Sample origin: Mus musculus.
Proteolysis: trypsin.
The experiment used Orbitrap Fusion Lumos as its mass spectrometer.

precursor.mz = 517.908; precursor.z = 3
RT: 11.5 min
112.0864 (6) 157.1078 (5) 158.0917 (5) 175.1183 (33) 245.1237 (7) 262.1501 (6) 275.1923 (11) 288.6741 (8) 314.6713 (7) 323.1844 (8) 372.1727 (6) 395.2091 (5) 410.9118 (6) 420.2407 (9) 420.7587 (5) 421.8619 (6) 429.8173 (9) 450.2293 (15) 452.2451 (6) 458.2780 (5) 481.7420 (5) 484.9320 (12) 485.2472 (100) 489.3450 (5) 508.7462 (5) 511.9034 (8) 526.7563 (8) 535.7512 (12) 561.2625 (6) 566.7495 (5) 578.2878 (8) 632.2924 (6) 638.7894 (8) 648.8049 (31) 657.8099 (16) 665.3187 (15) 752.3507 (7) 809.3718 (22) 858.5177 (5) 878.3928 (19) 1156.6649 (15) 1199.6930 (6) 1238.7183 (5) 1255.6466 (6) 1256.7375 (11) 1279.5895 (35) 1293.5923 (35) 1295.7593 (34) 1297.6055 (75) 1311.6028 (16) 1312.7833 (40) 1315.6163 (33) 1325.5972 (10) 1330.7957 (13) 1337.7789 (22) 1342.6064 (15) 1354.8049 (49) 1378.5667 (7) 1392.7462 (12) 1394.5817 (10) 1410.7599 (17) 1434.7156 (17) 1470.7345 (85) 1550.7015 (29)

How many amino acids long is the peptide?
11 residues long.

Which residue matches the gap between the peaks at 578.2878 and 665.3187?
The gap amounts to 87.0309; the matching residue is serine (S) at residue mass 87.0320.

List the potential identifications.
[TMTpro]-DRS[Phospho]GSSQSTSR
Estimated confidence: firm
Could also be: none

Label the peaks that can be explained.
112.0864 = imm(R-NH3), 157.1078 = y1-H2O, 158.0917 = y1-NH3, 175.1183 = y1, 245.1237 = y2-NH3, 262.1501 = y2, 288.6741 = b2²⁺, 323.1844 = b3-H3PO4²⁺, 372.1727 = b3²⁺, 395.2091 = b5-H3PO4²⁺, 420.2407 = b1, 450.2293 = y4, 485.2472 = prec-H3PO4³⁺, 511.9034 = prec-H2O³⁺, 561.2625 = y5-NH3, 578.2878 = y5, 665.3187 = y6, 752.3507 = y7, 809.3718 = y8, 878.3928 = y9-H3PO4